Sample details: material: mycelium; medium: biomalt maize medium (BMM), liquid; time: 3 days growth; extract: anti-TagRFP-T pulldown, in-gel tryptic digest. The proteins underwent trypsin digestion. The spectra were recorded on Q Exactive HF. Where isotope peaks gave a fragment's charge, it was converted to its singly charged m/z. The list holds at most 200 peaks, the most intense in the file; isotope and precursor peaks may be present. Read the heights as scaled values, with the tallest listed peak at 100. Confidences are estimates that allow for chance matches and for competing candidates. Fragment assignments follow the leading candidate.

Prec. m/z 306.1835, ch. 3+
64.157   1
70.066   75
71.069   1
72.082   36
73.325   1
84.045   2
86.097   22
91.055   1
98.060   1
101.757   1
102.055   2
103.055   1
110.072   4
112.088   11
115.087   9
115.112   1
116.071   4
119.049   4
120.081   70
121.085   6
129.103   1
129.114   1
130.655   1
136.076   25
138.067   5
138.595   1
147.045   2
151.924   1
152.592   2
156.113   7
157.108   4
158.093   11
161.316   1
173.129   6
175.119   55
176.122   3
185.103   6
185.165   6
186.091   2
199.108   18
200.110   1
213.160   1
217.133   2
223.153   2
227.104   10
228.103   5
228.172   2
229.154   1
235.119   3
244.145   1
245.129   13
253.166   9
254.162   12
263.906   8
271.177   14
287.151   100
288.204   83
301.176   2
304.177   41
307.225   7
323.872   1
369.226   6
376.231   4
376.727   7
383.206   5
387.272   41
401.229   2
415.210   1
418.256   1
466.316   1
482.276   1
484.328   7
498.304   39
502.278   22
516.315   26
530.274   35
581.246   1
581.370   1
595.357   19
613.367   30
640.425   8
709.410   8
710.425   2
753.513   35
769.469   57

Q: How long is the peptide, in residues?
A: The peptide has 7 residues.

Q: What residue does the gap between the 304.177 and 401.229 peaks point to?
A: The interval measures 97.052 and matches proline (P), residue mass 97.053.

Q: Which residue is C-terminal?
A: R, arginine.

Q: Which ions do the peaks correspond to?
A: 175.119 -> y(1) +R | 288.204 -> y(2) +L | 387.272 -> y(3) +V | 516.315 -> y(4) +E | 613.367 -> y(5) +P | 769.469 -> y(6) +R | 304.177 -> b(2) +FR | 152.592 -> b(2)(2+) | 401.229 -> b(3) +P | 530.274 -> b(4) +E | 157.108 -> y(1)-H2O | 158.093 -> y(1)-NH3 | 271.177 -> y(2)-NH3 | 498.304 -> y(4)-H2O | 595.357 -> y(5)-H2O | 376.231 -> y(6)-H2O(2+) | 376.727 -> y(6)-NH3(2+) | 287.151 -> b(2)-NH3 | 502.278 -> a(4) | 185.165 -> int(VL-CO) | 199.108 -> int(PE-CO) | 213.160 -> int(VL) | 227.104 -> int(PE) | 254.162 -> int(RP) | 383.206 -> int(RPE) | 482.276 -> int(RPEV) | 70.066 -> imm P | 72.082 -> imm V | 84.045 -> imm E-H2O | 86.097 -> imm L/I | 102.055 -> imm E | 112.088 -> imm R-NH3 | 120.081 -> imm F | 129.114 -> imm R | 71.069 -> imm P 13C | 121.085 -> imm F 13C | 176.122 -> y(1) 13C | 200.110 -> int(PE-CO) 13C

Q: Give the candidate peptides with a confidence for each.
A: {"FRPEVLR": "99%"}

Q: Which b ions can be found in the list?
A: b2, b3 and b4.

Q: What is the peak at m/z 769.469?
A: Peak m/z 769.469 -> y(6): the last 6 residues (RPEVLR), charge 1+.

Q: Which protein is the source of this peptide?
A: Uncharacterized protein (SMACR_05372, A0A8S8ZPP8), residues 370 to 376.

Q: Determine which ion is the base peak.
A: m/z 287.151 is labelled b(2)-NH3, which refers to the first 2 residues (FR), charge 1+ after loss of ammonia.